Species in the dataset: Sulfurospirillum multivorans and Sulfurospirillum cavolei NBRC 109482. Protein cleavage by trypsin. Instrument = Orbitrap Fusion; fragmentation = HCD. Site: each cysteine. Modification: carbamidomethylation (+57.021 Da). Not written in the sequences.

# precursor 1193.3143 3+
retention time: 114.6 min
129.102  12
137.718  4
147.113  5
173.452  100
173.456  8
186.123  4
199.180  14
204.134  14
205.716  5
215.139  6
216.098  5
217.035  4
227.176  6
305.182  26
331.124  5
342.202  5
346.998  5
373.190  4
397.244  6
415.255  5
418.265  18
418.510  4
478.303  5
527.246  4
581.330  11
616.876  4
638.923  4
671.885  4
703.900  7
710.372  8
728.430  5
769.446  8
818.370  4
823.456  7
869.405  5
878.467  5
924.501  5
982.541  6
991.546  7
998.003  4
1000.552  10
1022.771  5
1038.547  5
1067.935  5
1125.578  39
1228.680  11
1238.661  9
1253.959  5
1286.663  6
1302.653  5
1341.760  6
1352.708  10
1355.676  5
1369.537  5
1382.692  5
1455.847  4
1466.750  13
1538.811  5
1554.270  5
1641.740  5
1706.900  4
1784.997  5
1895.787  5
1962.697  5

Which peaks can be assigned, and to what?
147.113	y1
204.134	y2
305.182	y3
418.265	y4
581.330	y5
710.372	y6
823.456	y7
924.501	y8
1038.547	y9
1125.578	y10
1238.661	y11
1352.708	y12
1466.750	y13
227.176	b2
415.255	b4
1228.680	b11
1341.760	b12
129.102	y1-H2O
186.123	y2-H2O
397.244	b4-H2O
769.446	b14-H2O++
991.546	b18-NH3++
199.180	a2
215.139	int TI
216.098	int NT
331.124	int DNT
342.202	int DLL

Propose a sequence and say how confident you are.
* IISTIEQTKVDLLTLDNTLNNISNTLEYLTGK, 99%

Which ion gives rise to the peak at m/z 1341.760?
It is b12 at m/z 1341.760: the first 12 residues (IISTIEQTKVDL), charge 1+.

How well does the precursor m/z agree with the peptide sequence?
Using the theoretical m/z of 1193.3119, one obtains an error of +2.0 ppm.